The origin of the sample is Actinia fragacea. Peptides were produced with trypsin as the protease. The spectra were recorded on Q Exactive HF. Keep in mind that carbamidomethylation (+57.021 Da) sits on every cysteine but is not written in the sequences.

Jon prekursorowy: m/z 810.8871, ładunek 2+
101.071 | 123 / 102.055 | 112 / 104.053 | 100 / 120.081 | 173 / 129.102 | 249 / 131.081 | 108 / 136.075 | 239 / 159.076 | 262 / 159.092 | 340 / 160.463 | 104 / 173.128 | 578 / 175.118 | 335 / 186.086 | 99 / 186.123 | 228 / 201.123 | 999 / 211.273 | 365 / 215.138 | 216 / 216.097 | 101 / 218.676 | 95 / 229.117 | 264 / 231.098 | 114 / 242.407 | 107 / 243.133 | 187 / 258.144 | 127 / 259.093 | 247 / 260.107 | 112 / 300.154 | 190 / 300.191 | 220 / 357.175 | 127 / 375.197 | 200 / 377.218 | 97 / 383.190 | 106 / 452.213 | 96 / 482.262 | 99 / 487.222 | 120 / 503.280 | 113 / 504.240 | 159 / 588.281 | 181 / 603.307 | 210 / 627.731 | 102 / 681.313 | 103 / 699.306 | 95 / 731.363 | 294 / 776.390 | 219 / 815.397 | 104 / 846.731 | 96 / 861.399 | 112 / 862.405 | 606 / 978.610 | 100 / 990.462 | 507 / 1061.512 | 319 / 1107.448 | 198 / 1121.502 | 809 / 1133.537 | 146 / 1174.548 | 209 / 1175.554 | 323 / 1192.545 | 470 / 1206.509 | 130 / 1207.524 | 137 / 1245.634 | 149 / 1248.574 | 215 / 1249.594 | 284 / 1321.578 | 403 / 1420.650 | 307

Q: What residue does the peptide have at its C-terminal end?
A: Arginine [R].

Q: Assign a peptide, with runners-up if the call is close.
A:
1. TVVEAMQMQVEAER [0.99]

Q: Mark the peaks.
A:
101.07	Imm-Q
102.06	Imm-E
104.05	Imm-M
173.13	a2
175.12	y1
201.12	b2
229.12	VE internal
260.11	MQ internal
300.15	VEA internal
300.19	b3
357.18	QVE internal
375.20	y3
482.26	b5-H2O
504.24	y4
603.31	y5
731.36	y6
862.41	y7
990.46	y8
1121.50	y9
1192.55	y10
1321.58	y11
1420.65	y12

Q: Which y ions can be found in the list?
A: y1, y3, y4, y5, y6, y7, y8, y9, y10, y11 and y12.

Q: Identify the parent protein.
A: Stomatin-like protein 2, mitochondrial (LOC116297468, A0A6P8IA31, Actinia tenebrosa), residues 196 to 209.

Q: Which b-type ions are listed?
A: b2 and b3.

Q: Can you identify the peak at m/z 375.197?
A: m/z 375.197, ion y3, the last 3 residues (AER), charge 1+.